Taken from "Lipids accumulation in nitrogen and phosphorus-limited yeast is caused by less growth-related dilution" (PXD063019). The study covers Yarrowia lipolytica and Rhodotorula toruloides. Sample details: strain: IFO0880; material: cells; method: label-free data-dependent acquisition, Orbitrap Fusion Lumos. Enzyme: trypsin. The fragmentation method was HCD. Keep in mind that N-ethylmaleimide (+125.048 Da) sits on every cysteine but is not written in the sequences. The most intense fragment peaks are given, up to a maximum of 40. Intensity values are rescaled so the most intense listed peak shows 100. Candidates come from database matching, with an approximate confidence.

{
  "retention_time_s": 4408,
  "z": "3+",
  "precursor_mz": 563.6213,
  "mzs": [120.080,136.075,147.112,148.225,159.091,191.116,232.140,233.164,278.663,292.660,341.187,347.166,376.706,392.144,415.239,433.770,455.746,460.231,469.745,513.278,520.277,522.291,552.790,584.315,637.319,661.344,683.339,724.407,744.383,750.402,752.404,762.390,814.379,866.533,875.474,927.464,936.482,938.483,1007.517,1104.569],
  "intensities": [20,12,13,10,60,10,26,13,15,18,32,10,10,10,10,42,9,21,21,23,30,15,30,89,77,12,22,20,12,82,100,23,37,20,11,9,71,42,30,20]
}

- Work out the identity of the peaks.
  147.112 -> y1 +K, 520.277 -> y4 +PFE, 683.339 -> y5 +Y, 814.379 -> y6 +M, 927.464 -> y7 +I, 661.344 -> b5, 762.390 -> b6 +T, 875.474 -> b7 +I, 744.383 -> b6-H2O, 120.080 -> Imm-F, 136.075 -> Imm-Y

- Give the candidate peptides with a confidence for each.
  FRPPYTIMYPFEK (0.99)